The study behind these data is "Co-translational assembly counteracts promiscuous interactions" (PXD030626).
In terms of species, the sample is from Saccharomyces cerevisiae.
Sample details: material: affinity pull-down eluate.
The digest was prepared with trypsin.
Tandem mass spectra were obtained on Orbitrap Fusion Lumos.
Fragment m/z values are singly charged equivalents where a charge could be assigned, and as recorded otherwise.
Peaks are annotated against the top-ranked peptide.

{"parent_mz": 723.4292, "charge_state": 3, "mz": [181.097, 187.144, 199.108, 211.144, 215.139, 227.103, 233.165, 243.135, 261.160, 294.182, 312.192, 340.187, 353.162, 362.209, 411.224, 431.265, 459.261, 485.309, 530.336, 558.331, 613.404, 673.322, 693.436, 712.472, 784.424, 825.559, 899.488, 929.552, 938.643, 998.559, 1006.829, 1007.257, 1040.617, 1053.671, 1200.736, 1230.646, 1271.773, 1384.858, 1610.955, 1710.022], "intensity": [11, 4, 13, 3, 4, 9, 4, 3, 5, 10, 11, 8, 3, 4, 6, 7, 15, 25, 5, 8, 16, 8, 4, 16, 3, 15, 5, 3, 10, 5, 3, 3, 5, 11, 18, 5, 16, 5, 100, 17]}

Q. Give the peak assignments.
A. 181.097 b2-H2O+ | 187.144 int(TL-CO) | 199.108 b2+ | 215.139 int(TL) | 227.103 int(PE) | 233.165 int(LF-CO) | 243.135 int(EL) | 261.160 int(LF) | 294.182 b3-H2O+ | 312.192 b3+ | 340.187 int(PEL) | 362.209 int(TLF) | 411.224 int(PELA) | 431.265 a4+ | 459.261 b4+ | 485.309 y4+ | 530.336 a5+ | 558.331 b5+ | 613.404 y5+ | 673.322 int(PELAFD) | 712.472 y6+ | 784.424 b7+ | 825.559 y7+ | 938.643 y8+ | 1053.671 y9+ | 1200.736 y10+ | 1230.646 b11+ | 1271.773 y11+ | 1384.858 y12+ | 1610.955 y14+ | 1710.022 y15+

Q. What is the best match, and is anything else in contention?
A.
#1 PTLFVPELAFDLLVKPQIK | very high, 99%

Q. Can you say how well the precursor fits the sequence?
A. The m/z should be 723.4292 in theory, so the error is 0.0 ppm.

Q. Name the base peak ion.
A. m/z 1610.955 = y14+; the last 14 residues (PELAFDLLVKPQIK), charge 1+.